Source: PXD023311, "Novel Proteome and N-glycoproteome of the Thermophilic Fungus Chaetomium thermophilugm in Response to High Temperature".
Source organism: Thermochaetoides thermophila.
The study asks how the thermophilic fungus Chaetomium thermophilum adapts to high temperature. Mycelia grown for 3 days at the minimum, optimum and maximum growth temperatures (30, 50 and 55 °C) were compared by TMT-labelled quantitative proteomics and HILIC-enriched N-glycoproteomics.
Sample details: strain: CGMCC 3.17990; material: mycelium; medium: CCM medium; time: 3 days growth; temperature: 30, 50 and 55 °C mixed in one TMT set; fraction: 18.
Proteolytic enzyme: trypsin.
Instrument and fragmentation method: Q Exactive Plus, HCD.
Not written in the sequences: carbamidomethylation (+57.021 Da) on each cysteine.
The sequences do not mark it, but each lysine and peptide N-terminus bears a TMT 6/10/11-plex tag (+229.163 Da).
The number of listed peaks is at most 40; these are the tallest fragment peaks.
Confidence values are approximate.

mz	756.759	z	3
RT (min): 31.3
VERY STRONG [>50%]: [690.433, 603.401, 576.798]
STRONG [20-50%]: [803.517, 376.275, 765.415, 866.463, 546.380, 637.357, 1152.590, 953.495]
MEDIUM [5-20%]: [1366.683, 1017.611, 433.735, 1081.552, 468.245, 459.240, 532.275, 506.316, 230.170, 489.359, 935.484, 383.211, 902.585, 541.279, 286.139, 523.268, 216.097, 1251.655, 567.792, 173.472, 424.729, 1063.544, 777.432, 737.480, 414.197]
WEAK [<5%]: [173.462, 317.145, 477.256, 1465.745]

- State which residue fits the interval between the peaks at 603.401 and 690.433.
  The step is 87.032; serine (S) has residue mass 87.032 and matches it.

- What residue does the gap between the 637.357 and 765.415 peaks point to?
  Between the peaks lies a gap of 128.058, matching glutamine (Q), for which the residue mass is 128.059.

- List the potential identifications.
  YLMQTSQAVDVISGGIK
Estimated confidence: 99%
Alternative assignments: none found

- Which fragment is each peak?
  216.097 internal SQ
230.170 intact tag
286.139 internal AVD
317.145 internal QTS
376.275 y1
414.197 internal QAVD
489.359 y2
506.316 b2
546.380 y3
603.401 y4
637.357 b3
690.433 y5
765.415 b4
803.517 y6
866.463 b5
902.585 y7
935.484 b6-18
953.495 b6
1017.611 y8
1063.544 b7-18
1081.552 b7
1152.590 b8
1251.655 b9
1366.683 b10
1465.745 b11

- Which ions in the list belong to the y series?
  y1, y2, y3, y4, y5, y6, y7 and y8.